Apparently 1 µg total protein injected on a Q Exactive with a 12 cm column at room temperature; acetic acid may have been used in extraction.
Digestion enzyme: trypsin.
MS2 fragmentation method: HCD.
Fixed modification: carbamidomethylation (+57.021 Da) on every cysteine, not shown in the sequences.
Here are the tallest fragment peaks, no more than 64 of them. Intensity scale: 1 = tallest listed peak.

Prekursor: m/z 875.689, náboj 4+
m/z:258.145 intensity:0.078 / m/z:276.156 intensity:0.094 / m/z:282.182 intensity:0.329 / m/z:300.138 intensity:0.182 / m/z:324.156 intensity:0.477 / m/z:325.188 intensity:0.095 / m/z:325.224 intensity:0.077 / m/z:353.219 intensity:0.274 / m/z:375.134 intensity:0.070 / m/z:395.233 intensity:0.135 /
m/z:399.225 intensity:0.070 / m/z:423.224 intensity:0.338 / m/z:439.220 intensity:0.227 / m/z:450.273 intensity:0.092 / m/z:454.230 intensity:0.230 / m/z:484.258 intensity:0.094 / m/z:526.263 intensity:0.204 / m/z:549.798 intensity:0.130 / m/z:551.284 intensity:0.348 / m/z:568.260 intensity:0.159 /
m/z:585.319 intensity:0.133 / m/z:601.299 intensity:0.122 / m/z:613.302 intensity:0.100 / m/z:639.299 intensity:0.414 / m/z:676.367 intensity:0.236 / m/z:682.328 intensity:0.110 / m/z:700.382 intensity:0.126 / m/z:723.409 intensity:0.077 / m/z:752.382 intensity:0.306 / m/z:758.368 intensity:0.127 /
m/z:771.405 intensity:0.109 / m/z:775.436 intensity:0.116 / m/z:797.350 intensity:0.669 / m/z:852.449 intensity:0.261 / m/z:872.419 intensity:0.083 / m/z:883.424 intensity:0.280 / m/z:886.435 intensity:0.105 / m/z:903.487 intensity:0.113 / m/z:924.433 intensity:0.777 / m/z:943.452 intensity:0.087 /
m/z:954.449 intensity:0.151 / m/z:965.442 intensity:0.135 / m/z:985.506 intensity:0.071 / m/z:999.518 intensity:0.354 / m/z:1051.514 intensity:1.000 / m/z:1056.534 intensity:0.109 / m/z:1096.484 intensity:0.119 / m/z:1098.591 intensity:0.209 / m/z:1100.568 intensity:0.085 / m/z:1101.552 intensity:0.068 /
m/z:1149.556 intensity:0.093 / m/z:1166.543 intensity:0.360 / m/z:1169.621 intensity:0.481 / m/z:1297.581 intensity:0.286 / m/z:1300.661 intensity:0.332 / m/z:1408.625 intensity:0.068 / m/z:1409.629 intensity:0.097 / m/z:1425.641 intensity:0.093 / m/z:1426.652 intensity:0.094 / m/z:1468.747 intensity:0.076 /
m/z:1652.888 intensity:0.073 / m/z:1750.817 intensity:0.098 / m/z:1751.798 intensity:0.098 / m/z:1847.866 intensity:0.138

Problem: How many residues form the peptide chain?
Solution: The peptide is 32 residues long.

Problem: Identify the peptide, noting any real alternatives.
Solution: LLGDPNLEFVAMPALAPPEVQMDPAMIAEYEK [high]

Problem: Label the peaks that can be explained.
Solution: y2 at 276.16; y3 at 439.22; y4 at 568.26; y5 at 639.30; y6 at 752.38; y7 at 883.42; y9 at 1051.51; y9++ at 526.26; y10 at 1166.54; y11 at 1297.58; y12 at 1425.64; y15 at 1750.82; y16 at 1847.87; y16++ at 924.43; b4 at 399.23; b7 at 723.41; b8 at 852.45; b9 at 999.52; b10 at 1098.59; b11 at 1169.62; b12 at 1300.66; b14 at 1468.75; b16 at 1652.89; y2-H2O at 258.15; y12-NH3 at 1408.63; PAL internal at 282.18; AMP internal at 300.14; PPE internal at 324.16; PNL internal at 325.19; PALA internal at 353.22; QMD internal at 375.13; PPEV internal at 423.22; PALAP internal at 450.27; PNLE internal at 454.23; PAMIA internal at 484.26; PPEVQ internal at 551.28; PNLEF internal at 601.30; PAMIAE internal at 613.30; PPEVQM internal at 682.33; y12-NH3 isotope at 1409.63; y12 isotope at 1426.65